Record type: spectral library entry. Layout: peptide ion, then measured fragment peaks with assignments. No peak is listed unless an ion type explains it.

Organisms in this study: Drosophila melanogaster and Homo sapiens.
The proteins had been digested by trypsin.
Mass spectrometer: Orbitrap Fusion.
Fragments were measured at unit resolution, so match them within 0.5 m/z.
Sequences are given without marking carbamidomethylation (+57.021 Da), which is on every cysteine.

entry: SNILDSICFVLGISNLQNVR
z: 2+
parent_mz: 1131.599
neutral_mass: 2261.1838
peaks:
  120.07: 0.13  # imm(F)
  175.07: 0.18  # y1+
  202.07: 0.31  # b2+
  297.97: 0.13  # b3-NH3+
  315.14: 0.31  # b3+
  387.99: 0.29  # y3+
  516.25: 0.21  # y4+
  526.23: 0.20  # b5-NH3+
  743.17: 0.32  # b7+ or y6+
  830.29: 0.61  # y7+
  831.30: 0.21  # y7+ isotope
  1000.58: 1.00  # y9+
  1001.44: 0.72  # y9+ isotope
  1113.48: 0.69  # y10+
  1114.60: 0.43  # y10+ isotope
  1212.37: 0.20  # y11+
Confidence: confident, 99%

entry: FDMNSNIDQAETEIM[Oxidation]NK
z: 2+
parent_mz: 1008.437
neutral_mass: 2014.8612
peaks:
  129.05: 0.44  # y1-H2O+
  147.10: 0.25  # y1+
  261.10: 0.55  # y2+
  263.07: 0.75  # b2+
  394.05: 0.19  # b3+
  408.12: 1.00  # y3+
  491.07: 0.19  # b4-NH3+
  508.10: 0.23  # b4+
  521.22: 0.70  # y4+
  522.09: 0.28  # y4+ isotope
  595.07: 0.27  # b5+
  650.17: 0.49  # y5+
  709.04: 0.18  # b6+
  751.23: 0.71  # y6+
  752.29: 0.40  # y6+ isotope
  805.18: 0.31  # b7-NH3+
  822.34: 0.26  # b7+
  880.31: 0.49  # y7+
  881.24: 0.33  # y7+ isotope
  951.31: 0.71  # y8+
  1079.37: 0.37  # y9+
  1080.41: 0.19  # y9+ isotope
  1194.40: 0.66  # y10+
  1195.44: 0.48  # y10+ isotope
Confidence: confident, 99%

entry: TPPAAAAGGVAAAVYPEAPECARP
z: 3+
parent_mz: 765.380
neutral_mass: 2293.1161
peaks:
  116.08: 0.03  # y1+
  136.07: 0.36  # imm(Y)
  171.10: 0.05  # a2+
  199.12: 0.09  # b2+
  272.16: 0.03  # y2+
  343.12: 0.02  # y3+
  365.27: 0.09  # y6++
  397.29: 0.19  # b10++
  432.82: 0.77  # b11++
  438.17: 0.03  # b5+
  468.35: 0.85  # b12++
  503.61: 0.33  # b13++
  509.20: 0.02  # b6+
  513.83: 0.47  # y9++
  580.24: 0.03  # b7+
  595.23: 0.14  # y10++
  632.24: 0.04  # y5+
  694.27: 0.11  # b9+
  695.28: 0.03  # b9+ isotope
  729.24: 0.35  # y6+
  730.25: 0.16  # y6+ isotope
  793.28: 0.17  # b10+
  794.28: 0.07  # b10+ isotope
  800.27: 0.21  # y7+
  801.27: 0.10  # y7+ isotope
  864.35: 0.14  # b11+
  865.38: 0.08  # b11+ isotope
  917.35: 0.03  # b12-H2O+
  929.34: 0.12  # y8+
  930.32: 0.06  # y8+ isotope
  935.43: 0.15  # b12+
  936.41: 0.09  # b12+ isotope
  988.45: 0.05  # b13-H2O+
  989.41: 0.03  # b13-H2O+ isotope
  1006.42: 0.27  # b13+
  1007.38: 0.16  # b13+ isotope
  1026.37: 1.00  # y9+
  1027.31: 0.60  # y9+ isotope
  1087.49: 0.04  # b14-H2O+
  1105.44: 0.12  # b14+
  1106.46: 0.09  # b14+ isotope
  1189.40: 0.18  # y10+
  1190.41: 0.15  # y10+ isotope
Confidence: confident, 99%